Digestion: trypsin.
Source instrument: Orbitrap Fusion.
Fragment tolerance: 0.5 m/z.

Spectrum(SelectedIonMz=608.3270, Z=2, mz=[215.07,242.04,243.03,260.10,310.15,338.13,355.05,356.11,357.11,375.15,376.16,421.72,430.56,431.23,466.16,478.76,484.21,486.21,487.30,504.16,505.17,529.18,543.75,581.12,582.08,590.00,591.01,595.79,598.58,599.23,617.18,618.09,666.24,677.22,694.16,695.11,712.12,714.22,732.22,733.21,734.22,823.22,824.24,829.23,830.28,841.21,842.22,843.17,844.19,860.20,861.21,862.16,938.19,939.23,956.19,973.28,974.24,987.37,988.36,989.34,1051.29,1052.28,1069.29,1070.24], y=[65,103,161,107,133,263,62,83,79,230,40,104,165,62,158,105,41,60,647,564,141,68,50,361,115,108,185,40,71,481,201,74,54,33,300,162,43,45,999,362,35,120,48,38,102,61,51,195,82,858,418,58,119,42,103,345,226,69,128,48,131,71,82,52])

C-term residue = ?
It is lysine (K).

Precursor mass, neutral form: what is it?
The expression (m/z − 1.00728) × 2 evaluates to 1214.639 Da.

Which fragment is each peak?
260.10: y2, 375.15: y3, 504.16: y4, 617.18: y5, 732.22: y6, 860.20: y7, 430.56: y7²⁺, 973.28: y8, 487.30: y8²⁺, 543.75: y9²⁺, 243.03: b2, 356.11: b3, 484.21: b4, 841.21: b7, 956.19: b8, 1069.29: b9, 242.04: y2-H2O, 486.21: y4-H2O, 714.22: y6-H2O, 421.72: y7-H2O²⁺, 338.13: b3-H2O, 466.16: b4-H2O, 581.12: b5-H2O, 694.16: b6-H2O, 823.22: b7-H2O, 215.07: a2, 376.16: y3 isotope, 505.17: y4 isotope, 582.08: b5-H2O isotope, 618.09: y5 isotope, 695.11: b6-H2O isotope, 733.21: y6 isotope, 861.21: y7 isotope, 974.24: y8 isotope, 1070.24: b9 isotope

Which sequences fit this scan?
ELIQDIEDLK (0.99)

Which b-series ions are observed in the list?
b2, b3, b4, b7, b8 and b9.

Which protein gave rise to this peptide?
Cyanobacterial aminoacyl-tRNA synthetase CAAD domain-containing protein (KP509_30G007200, A0A8T2R1B7), residues 149 to 158.

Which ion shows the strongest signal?
The m/z 732.22 peak is y6, meaning the last 6 residues (DIEDLK), charge 1+.

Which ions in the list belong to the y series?
y2, y3, y4, y5, y6, y7, y8 and y9.